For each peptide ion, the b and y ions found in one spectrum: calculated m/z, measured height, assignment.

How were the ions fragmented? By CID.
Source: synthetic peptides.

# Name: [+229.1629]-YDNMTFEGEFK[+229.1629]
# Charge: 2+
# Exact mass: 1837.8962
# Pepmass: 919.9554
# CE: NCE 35
376.276 : 240 (y1); 393.234 : 160 (b1); 508.260 : 999 (b2); 523.344 : 559 (y2); 622.303 : 340 (b3); 652.387 : 80 (y3); 709.408 : 899 (y4); 753.344 : 300 (b4); 838.451 : 320 (y5); 854.392 : 270 (b5);
985.519 : 420 (y6); 1001.460 : 230 (b6); 1086.567 : 500 (y7); 1130.503 : 699 (b7); 1187.524 : 120 (b8); 1217.607 : 220 (y8); 1316.567 : 460 (b9); 1331.650 : 859 (y9); 1446.677 : 290 (y10); 1463.635 : 180 (b10)
$$$$

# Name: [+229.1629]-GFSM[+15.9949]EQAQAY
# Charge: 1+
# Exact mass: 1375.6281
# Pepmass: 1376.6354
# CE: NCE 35
434.260 : 30 (b2); 521.292 : 70 (b3); 668.328 : 40 (b4); 797.370 : 150 (b5); 925.429 : 300 (b6); 996.466 : 380 (b7); 1124.524 : 829 (b8); 1195.562 : 999 (b9)
$$$$

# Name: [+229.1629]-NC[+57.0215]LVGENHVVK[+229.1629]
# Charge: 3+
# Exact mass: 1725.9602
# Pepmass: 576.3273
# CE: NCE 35
356.239 : 70 (y4^2); 376.276 : 350 (y1); 413.261 : 70 (y5^2); 475.344 : 999 (y2); 477.782 : 50 (y6^2); 504.244 : 20 (b2); 555.827 : 410 (y8^2); 617.328 : 40 (b3); 626.819 : 539 (b9^2); 676.353 : 130 (b10^2);
711.471 : 40 (y4); 716.396 : 120 (b4); 773.418 : 30 (b5); 902.460 : 120 (b6); 1016.503 : 170 (b7)
$$$$

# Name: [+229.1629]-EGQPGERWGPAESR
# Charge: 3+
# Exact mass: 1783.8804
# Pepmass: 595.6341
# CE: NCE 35
175.119 : 10 (y1); 262.151 : 490 (y2); 280.145 : 10 (y5^2); 359.213 : 40 (b1); 416.234 : 20 (b2); 462.231 : 10 (y4); 479.746 : 140 (y8^2); 492.259 : 120 (b7^2); 544.293 : 200 (b3); 559.283 : 150 (y5);
585.299 : 30 (b8^2); 613.809 : 70 (b9^2); 616.305 : 100 (y6); 621.305 : 50 (y11^2); 662.336 : 10 (b10^2); 697.854 : 170 (b11^2); 698.367 : 160 (b5); 713.845 : 100 (y13^2); 762.376 : 999 (b12^2); 802.384 : 130 (y7);
805.892 : 180 (b13^2); 827.410 : 80 (b6)
$$$$

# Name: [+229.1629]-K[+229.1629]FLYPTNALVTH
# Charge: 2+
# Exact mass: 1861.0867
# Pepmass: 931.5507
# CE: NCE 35
356.193 : 20 (y3); 469.277 : 20 (y4); 540.314 : 10 (y5); 587.428 : 40 (b1); 604.876 : 20 (b6^2); 661.897 : 200 (b7^2); 697.416 : 500 (b8^2); 734.497 : 30 (b2); 753.958 : 999 (b9^2); 755.405 : 30 (y7);
803.492 : 799 (b10^2); 847.581 : 110 (b3); 852.457 : 130 (y8); 854.016 : 589 (b11^2); 1010.644 : 310 (b4); 1015.521 : 40 (y9); 1128.605 : 10 (y10); 1208.744 : 20 (b6); 1275.673 : 30 (y11); 1322.787 : 40 (b7);
1393.824 : 60 (b8); 1506.908 : 120 (b9); 1605.977 : 200 (b10); 1707.025 : 90 (b11)
$$$$

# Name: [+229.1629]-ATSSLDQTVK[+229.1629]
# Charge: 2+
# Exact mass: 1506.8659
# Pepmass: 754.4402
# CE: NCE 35
301.207 : 90 (b1); 376.276 : 390 (y1); 402.255 : 80 (b2); 475.344 : 140 (y2); 489.287 : 70 (b3); 576.319 : 270 (b4); 604.340 : 10 (y9^2); 689.403 : 170 (b5); 704.450 : 779 (y4); 804.430 : 999 (b6);
819.477 : 170 (y5); 932.489 : 200 (b7); 1019.593 : 120 (y7); 1033.536 : 130 (b8); 1106.625 : 140 (y8); 1132.605 : 170 (b9); 1207.673 : 180 (y9)
$$$$

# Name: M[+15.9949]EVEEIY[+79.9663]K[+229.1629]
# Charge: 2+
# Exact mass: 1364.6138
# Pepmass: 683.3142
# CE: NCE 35
277.085 : 170 (b2); 376.276 : 619 (y1); 431.220 : 40 (y4^2); 505.196 : 230 (b4); 545.275 : 110 (y6^2); 609.796 : 20 (y7^2); 619.305 : 999 (y2); 634.239 : 709 (b5); 732.389 : 440 (y3); 747.323 : 250 (b6);
861.432 : 90 (y4); 990.475 : 480 (y5); 1089.543 : 180 (y6)
$$$$

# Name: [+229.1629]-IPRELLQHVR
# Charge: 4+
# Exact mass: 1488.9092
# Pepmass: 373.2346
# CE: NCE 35
175.119 : 160 (y1); 206.127 : 210 (y3^2); 274.187 : 519 (y2); 298.708 : 80 (b3^2); 326.698 : 20 (y5^2); 343.254 : 90 (b1); 363.229 : 260 (b4^2); 383.240 : 30 (y6^2); 406.250 : 220 (b8^3); 411.246 : 649 (y3);
419.771 : 899 (b5^2); 439.273 : 50 (b9^3); 447.761 : 10 (y7^2); 476.313 : 759 (b6^2); 539.305 : 90 (y4); 540.342 : 999 (b7^2); 574.338 : 80 (y9^2); 608.872 : 100 (b8^2)
$$$$

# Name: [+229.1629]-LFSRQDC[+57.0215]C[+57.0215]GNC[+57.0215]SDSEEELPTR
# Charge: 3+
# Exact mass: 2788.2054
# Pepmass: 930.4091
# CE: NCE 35
343.254 : 67 (b1); 367.232 : 67 (b4^2); 373.219 : 133 (y3); 431.261 : 67 (b5^2); 486.303 : 400 (y4); 488.774 : 799 (b6^2); 490.323 : 133 (b2); 577.355 : 133 (b3); 615.346 : 133 (y5); 677.316 : 133 (b9^2);
718.802 : 67 (y12^2); 734.337 : 266 (b10^2); 744.389 : 266 (y6); 814.352 : 133 (b11^2); 857.868 : 133 (b12^2); 861.514 : 133 (b5); 873.431 : 67 (y7); 907.343 : 333 (y15^2); 915.382 : 799 (b13^2); 958.898 : 67 (b14^2);
960.463 : 799 (y8); 976.541 : 200 (b6); 1023.419 : 266 (b15^2); 1075.490 : 133 (y9); 1087.941 : 200 (b16^2); 1106.936 : 67 (y18^2); 1150.452 : 67 (y19^2); 1152.462 : 999 (b17^2); 1162.522 : 133 (y10); 1209.004 : 200 (b18^2);
1223.986 : 333 (y20^2); 1308.054 : 133 (b20^2); 1322.553 : 133 (y11); 1813.679 : 133 (y15)
$$$$

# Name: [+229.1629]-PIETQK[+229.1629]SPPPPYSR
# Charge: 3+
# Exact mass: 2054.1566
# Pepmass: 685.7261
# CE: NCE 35
262.151 : 10 (y2); 310.164 : 10 (y5^2); 358.690 : 20 (y6^2); 407.216 : 40 (y7^2); 425.214 : 10 (y3); 440.307 : 60 (b2); 522.267 : 40 (y4); 569.350 : 270 (b3); 578.361 : 310 (b6^2); 619.320 : 130 (y5);
621.877 : 999 (b7^2); 629.361 : 120 (y9^2); 670.397 : 270 (b4); 693.391 : 20 (y10^2); 716.373 : 150 (y6); 718.929 : 80 (b9^2); 743.914 : 320 (y11^2); 767.456 : 40 (b10^2); 798.456 : 60 (b5); 808.436 : 170 (y12^2);
813.425 : 599 (y7); 815.982 : 40 (b11^2); 864.978 : 80 (y13^2); 897.514 : 80 (b12^2); 900.457 : 190 (y8); 941.030 : 300 (b13^2); 1155.714 : 10 (b6); 1242.746 : 70 (b7)
$$$$

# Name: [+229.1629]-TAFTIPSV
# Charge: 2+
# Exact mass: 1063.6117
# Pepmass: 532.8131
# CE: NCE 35
205.118 : 20 (y2); 302.171 : 699 (y3); 415.255 : 10 (y4); 650.371 : 10 (b4); 763.455 : 999 (b5)
$$$$

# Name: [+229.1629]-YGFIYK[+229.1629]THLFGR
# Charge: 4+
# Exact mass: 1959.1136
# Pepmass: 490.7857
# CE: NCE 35
175.119 : 60 (y1); 232.140 : 60 (y2); 246.650 : 30 (y4^2); 315.180 : 220 (y5^2); 363.224 : 100 (y7^3); 365.703 : 100 (y6^2); 379.209 : 549 (y3); 393.234 : 20 (b1); 417.578 : 210 (y8^3); 450.255 : 230 (b2);
455.273 : 100 (y9^3); 504.296 : 20 (y10^3); 523.303 : 40 (y11^3); 527.978 : 270 (b9^3); 544.332 : 250 (y7^2); 577.001 : 70 (b10^3); 596.008 : 90 (b11^3); 597.323 : 529 (b3); 615.868 : 629 (b6^2); 625.864 : 360 (y8^2);
629.352 : 210 (y5); 666.392 : 999 (b7^2); 682.406 : 60 (y9^2); 710.407 : 270 (b4); 730.399 : 100 (y6); 734.921 : 150 (b8^2); 784.451 : 20 (y11^2); 791.463 : 10 (b9^2); 873.471 : 20 (b5)
$$$$

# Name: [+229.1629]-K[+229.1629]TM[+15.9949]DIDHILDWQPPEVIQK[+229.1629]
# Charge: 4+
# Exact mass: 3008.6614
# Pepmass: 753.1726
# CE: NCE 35
376.276 : 30 (y1); 423.268 : 20 (y5^2); 471.795 : 20 (y6^2); 476.936 : 10 (b8^3); 504.334 : 70 (y2); 514.630 : 10 (b9^3); 520.321 : 889 (y7^2); 552.973 : 40 (b10^3); 614.999 : 60 (b11^3); 617.418 : 70 (y3);
649.689 : 10 (y14^3); 658.358 : 639 (b7^2); 677.390 : 10 (y9^2); 690.036 : 100 (b13^3); 714.900 : 30 (b8^2); 716.487 : 30 (y4); 765.401 : 30 (b15^3); 771.442 : 30 (b9^2); 798.424 : 120 (b16^3); 828.955 : 80 (b10^2);
836.119 : 100 (b17^3); 878.805 : 40 (b18^3); 921.995 : 50 (b11^2); 942.582 : 70 (y6); 986.024 : 999 (b12^2); 1039.635 : 200 (y7); 1197.132 : 10 (b16^2)
$$$$